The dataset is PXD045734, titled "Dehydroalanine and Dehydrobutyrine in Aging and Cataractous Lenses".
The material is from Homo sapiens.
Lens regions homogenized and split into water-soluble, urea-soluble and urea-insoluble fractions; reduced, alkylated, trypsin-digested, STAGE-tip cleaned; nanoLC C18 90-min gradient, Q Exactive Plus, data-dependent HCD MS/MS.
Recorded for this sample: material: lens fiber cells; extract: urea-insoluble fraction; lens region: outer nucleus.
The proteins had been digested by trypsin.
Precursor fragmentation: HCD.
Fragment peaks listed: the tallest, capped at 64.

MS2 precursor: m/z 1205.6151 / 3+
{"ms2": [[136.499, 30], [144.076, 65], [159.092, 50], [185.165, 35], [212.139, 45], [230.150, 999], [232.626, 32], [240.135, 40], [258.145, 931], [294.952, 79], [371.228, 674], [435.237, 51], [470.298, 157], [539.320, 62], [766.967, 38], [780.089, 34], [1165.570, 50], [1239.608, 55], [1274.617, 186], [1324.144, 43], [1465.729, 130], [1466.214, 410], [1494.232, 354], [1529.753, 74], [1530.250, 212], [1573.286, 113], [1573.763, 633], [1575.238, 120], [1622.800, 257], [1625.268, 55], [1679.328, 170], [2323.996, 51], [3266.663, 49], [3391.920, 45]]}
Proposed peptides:
1) (+57.02)-SIIVSAGPWVAFEQSNFRGEMFILEKGEYPR (prob. 0.35)
2) something else (prob. 0.65)
Peak annotations: 159.092 imm(W); 230.150 a(2); 240.135 b(2)-H2O; 258.145 b(2); 371.228 b(3); 435.237 y(3); 470.298 b(4); 539.320 b(5)-H2O; 1165.570 y(19)^2; 1274.617 y(21)^2; 1324.144 y(22)^2; 1465.729 y(24)^2; 1494.232 y(25)^2; 1529.753 y(26)^2; 1530.250 y(26)^2+i; 1573.286 y(27)^2; 1622.800 y(28)^2; 1679.328 y(29)^2